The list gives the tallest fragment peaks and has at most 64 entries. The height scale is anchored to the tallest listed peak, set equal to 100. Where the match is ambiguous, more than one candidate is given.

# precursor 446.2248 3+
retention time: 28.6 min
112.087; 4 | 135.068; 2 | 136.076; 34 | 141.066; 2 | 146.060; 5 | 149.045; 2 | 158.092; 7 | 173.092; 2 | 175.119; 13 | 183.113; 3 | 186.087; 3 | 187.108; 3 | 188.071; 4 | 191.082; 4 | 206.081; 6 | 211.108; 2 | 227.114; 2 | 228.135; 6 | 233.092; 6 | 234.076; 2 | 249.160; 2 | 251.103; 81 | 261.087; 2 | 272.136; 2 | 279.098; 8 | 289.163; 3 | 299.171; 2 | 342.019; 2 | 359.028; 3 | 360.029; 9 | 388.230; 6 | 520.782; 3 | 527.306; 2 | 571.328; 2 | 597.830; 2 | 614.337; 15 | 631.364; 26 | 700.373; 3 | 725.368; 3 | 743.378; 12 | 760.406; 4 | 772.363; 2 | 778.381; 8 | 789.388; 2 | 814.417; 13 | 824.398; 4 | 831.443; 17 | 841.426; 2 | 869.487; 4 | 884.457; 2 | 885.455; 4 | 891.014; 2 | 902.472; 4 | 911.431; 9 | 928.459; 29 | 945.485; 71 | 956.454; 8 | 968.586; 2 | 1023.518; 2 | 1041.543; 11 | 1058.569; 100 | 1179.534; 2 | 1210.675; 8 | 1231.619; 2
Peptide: DYLNAESRVNR (99%)
Modifications: none
Elemental formula: C55H89N19O20
Calculated mass: 1335.6531 Da
Precursor error: -0.4 ppm
Cleavages seen: 8 of 10
Assignments:
* 112.087 = Imm-R-NH3
* 136.076 = Imm-Y
* 158.092 = y1-NH3
* 175.119 = y1
* 186.087 = NA internal
* 228.135 = LN internal
* 251.103 = a2
* 261.087 = b2-H2O
* 272.136 = y2-NH3
* 279.098 = b2
* 289.163 = y2
* 299.171 = LNA internal
* 388.230 = y3
* 520.782 = y9-H2O²⁺
* 527.306 = y4-NH3
* 614.337 = y5-NH3
* 631.364 = y5
* 743.378 = y6-NH3
* 760.406 = y6
* 814.417 = y7-NH3
* 831.443 = y7
* 928.459 = y8-NH3
* 945.485 = y8
* 1041.543 = y9-NH3
* 1058.569 = y9

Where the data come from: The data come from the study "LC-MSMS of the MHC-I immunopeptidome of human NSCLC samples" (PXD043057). Species: Homo sapiens. Recorded for this sample: material: lung tumor tissue; clinical group: non-small cell lung carcinoma; extract: MHC class I immunoprecipitation (W6/32), eluted peptides. Digestion enzyme: none used. Mass spectrometer used: orbitrap.